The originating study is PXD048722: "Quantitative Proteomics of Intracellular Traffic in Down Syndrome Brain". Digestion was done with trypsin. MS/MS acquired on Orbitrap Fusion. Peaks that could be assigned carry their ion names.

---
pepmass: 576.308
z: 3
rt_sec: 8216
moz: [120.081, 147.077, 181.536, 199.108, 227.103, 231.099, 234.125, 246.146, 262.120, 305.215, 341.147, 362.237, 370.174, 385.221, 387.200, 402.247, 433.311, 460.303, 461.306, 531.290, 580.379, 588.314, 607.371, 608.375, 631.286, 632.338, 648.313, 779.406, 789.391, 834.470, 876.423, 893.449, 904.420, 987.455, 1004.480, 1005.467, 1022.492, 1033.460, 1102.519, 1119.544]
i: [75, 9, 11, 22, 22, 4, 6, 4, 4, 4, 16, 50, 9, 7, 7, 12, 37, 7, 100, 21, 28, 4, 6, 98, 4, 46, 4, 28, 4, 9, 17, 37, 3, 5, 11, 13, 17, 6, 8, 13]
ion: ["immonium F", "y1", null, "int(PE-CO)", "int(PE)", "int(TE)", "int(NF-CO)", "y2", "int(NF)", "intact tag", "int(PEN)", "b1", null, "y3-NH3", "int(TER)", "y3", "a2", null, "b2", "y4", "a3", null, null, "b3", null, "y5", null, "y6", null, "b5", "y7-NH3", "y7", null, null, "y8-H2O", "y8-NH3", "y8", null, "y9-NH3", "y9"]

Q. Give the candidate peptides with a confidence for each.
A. (+304.21)-GVFPENFTERVQ, probability 0.99